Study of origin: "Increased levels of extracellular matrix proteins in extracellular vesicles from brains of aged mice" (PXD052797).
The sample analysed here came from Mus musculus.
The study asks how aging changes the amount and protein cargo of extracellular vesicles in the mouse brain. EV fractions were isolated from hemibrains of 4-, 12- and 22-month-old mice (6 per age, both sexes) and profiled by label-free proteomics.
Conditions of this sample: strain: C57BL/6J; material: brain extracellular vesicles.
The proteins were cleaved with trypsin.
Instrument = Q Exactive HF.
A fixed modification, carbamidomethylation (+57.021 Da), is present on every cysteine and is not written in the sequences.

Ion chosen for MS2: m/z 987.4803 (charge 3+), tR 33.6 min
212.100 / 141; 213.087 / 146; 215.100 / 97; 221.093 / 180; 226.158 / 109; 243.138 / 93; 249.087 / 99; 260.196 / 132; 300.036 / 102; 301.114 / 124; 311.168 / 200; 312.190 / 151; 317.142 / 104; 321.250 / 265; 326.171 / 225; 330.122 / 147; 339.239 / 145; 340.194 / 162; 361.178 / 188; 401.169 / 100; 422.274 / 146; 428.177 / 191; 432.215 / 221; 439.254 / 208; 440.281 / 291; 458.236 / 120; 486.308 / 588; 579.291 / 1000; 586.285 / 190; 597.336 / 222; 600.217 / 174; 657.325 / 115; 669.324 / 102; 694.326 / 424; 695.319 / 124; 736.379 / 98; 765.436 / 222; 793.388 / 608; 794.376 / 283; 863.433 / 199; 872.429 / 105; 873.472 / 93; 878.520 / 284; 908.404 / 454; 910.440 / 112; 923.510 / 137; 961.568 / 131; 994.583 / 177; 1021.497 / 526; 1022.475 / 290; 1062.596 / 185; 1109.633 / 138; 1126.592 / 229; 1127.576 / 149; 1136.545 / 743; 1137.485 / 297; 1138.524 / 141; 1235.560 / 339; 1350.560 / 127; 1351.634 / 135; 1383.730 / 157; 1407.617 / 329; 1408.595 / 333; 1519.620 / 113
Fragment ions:
m/z 226.158: b2
m/z 301.114: int. DQG
m/z 312.190: int. PIT
m/z 326.171: int. PDL
m/z 339.239: b3
m/z 361.178: y3
m/z 422.274: b4-18
m/z 428.177: int. PSDQ
m/z 432.215: y4
m/z 439.254: int. PDLL
m/z 440.281: b4
m/z 579.291: y5
m/z 586.285: int. PDLLM(ox)
m/z 694.326: y6
m/z 695.319: y13-18^2
m/z 765.436: b7
m/z 793.388: y7
m/z 863.433: b16^2
m/z 878.520: b8
m/z 908.404: y8
m/z 961.568: b9-64
m/z 1021.497: y9
m/z 1407.617: y13
Possible identities:
- KPITPDLLM(ox)TPSDQGDVDLDVDFAADR - 0.99
Error: +2.4 ppm; Matched intensity: 46%; Bond coverage: 14 of 26; From protein: Sodium-dependent proline transporter (Slc6a7, Q6PGE7); Observed mass: 2959.419 Da; Order not fixed by the main ion series: K1-P2, P5-L7, M9-Q14, G15-D16, V17-D18, A25-R27